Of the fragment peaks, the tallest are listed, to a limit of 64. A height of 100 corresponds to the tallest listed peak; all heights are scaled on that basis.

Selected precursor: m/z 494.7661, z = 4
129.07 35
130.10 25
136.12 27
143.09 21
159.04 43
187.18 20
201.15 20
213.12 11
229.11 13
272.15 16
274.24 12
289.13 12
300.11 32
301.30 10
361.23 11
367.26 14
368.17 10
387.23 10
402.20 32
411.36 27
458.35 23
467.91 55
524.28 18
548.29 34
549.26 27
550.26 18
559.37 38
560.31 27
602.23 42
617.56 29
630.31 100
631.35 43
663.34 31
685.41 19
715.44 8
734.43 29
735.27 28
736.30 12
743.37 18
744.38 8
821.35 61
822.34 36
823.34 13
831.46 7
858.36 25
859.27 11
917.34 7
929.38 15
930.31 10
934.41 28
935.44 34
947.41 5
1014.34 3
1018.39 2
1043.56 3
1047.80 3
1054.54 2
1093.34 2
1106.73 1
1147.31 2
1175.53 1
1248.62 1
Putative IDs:
* DRVTSAIDAILSADSASRK, leaning
* REVSSAIDAILSADSASRK, doubtful
Different peptides fit this precursor.
Peak annotations, taking the likeliest candidate:
630.31 b(6)
821.35 y(8)
467.91 y(9)^2+
631.35 b(6) isotope
559.37 b(5)
822.34 y(8) isotope
129.07 y(1)-18
548.29 y(5)
663.34 y(6)
617.56 y(12)^2+
734.43 y(7)
934.41 y(9)
411.36 y(8)^2+
858.36 b(8)
524.28 y(10)^2+
743.37 b(7)
272.15 b(2)
929.38 b(9)
859.27 b(8) isotope
930.31 b(9) isotope
744.38 b(7) isotope
917.34 y(9)-17
1047.80 y(10)

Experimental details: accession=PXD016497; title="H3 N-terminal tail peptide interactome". The sample analysed here came from Xenopus laevis. Sample details: material: egg extract; extract: biotinylated H3.3 N-terminal tail peptide pull-down, streptavidin beads. The proteins were cleaved with trypsin. Data were collected with HCD fragmentation on Orbitrap Fusion. Fragments were measured at unit resolution, so match them within 0.5 m/z.